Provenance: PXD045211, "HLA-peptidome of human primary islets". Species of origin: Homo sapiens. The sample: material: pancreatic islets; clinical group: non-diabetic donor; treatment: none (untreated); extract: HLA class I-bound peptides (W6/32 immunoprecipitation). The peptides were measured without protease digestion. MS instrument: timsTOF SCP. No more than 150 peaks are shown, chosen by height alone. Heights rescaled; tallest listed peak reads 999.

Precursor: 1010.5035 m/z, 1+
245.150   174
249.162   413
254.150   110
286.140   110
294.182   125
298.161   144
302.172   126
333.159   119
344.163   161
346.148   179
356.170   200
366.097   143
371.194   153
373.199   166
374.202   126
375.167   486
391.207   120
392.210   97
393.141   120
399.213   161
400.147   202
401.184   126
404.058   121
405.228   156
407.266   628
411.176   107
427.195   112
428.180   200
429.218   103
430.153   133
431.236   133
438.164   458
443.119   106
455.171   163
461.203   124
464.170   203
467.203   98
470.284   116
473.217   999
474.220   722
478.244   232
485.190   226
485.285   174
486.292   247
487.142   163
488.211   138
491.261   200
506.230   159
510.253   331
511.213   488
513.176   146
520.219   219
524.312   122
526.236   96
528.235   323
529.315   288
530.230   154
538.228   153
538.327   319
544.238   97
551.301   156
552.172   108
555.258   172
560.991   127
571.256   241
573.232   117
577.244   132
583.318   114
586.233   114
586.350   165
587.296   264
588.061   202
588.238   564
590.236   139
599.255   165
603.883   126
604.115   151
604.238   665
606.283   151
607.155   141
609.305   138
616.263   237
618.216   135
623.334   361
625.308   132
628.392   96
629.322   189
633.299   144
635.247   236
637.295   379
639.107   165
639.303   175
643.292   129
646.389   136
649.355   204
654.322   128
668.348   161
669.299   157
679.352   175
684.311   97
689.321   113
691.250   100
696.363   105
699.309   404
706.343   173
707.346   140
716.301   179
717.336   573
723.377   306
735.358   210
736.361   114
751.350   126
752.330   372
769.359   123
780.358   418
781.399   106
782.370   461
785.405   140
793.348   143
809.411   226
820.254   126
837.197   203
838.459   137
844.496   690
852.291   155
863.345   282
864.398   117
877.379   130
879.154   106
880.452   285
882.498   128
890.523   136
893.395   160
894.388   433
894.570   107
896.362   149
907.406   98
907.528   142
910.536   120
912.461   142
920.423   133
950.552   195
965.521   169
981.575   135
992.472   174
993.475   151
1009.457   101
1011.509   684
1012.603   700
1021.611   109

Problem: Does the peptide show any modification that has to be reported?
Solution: No, there is none to report.

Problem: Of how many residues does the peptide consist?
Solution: The peptide is 8 residues long.

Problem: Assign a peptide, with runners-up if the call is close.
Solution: TQNEMIFK
Reliability: 98%

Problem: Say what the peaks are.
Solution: 294.182 (y2); 407.266 (y3); 538.327 (y4); 781.399 (y6); 344.163 (b3); 473.217 (b4); 604.238 (b5); 717.336 (b6); 864.398 (b7); 649.355 (y5-H2O); 455.171 (b4-H2O); 586.233 (b5-H2O); 699.309 (b6-H2O); 992.472 (precursor-H2O); 993.475 (precursor-H2O iso1)

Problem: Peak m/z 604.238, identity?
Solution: At m/z 604.238 the ion is b5, which denotes the first 5 residues (TQNEM), charge 1+.

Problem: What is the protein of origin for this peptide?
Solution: Probable phospholipid-transporting ATPase IIA (ATP9A, O75110), residues 397 to 404; the same sequence is also encoded elsewhere (other genes: 1).

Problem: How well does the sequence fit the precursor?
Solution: With a calculated m/z of 1010.4975, the error comes to +5.9 ppm.